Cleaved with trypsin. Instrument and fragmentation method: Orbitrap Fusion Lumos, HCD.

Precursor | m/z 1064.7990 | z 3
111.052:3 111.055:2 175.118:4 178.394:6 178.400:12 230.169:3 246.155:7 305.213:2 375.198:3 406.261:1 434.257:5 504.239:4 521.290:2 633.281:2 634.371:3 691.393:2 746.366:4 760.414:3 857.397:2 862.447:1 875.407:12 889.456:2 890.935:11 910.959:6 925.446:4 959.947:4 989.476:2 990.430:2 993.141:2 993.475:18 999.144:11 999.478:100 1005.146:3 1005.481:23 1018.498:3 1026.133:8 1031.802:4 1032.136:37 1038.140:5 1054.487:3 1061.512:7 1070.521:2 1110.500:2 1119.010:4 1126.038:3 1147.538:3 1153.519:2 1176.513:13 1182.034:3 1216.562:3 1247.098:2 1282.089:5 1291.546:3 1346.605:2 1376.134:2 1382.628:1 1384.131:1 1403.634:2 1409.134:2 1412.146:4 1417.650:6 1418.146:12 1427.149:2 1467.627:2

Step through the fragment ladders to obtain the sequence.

The precursor at m/z 1064.7990, charge 3+, has a neutral mass of 3191.375 Da.

For the y series, read from the C-terminus and start from water plus a proton (19.018):
y1 175.118: +156.100 = R
y2 246.155: +71.037 = A
y3 375.198: +129.043 = E
y4 504.239: +129.041 = E
y5 633.281: +129.042 = E
y6 746.366: +113.085 = L/I
y7 875.407: +129.041 = E
y8 990.430: +115.023 = D
y9 1176.513: +186.083 = W
y10 1291.546: +115.033 = D
Beyond the last y ion, up to the whole peptide (MH+): 1900.84 = an unresolved gap

b series | from N-terminus | start H+ (1.007):
b1 434.257: +433.250 = E with the terminal +304.21
b2 521.290: +87.033 = S
b3 634.371: +113.081 = L/I
b4 691.393: +57.022 = G

Joining the ladders at b 691.393 and y 1291.546: 1210.45 = an unresolved gap

These singly charged ions give only part of the sequence: (+304.21)-ESLG[1210.45]DWDELEEEAR. Any L could be I.

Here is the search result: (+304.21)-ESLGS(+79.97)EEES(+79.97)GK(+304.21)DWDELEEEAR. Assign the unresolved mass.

- S(+79.97)EEES(+79.97)GK(+304.21): calculated 1210.448, observed 1210.45
Calculated mass 3191.372 Da; observed 3191.375 Da.

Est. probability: 0.99
Peaks accounted for:
1032.14,precursor-H3PO4+++
1176.51,y9
875.41,y7
890.94,y12++
246.16,y2
434.26,b1
959.95,b12-H3PO4++
1119.01,y16-H3PO4++
746.37,y6
925.45,y13-H3PO4++
504.24,y4
175.12,y1
375.20,y3
1018.50,b7-H3PO4
634.37,b3
1054.49,y15-H3PO4++
1291.55,y10
760.41,b5-H3PO4
1147.54,b8-H3PO4
1110.50,b14-H3PO4++
521.29,b2
990.43,y8
633.28,y5
691.39,b4
889.46,b6-H3PO4
857.40,y7-H2O
305.21,whole tag
406.26,a1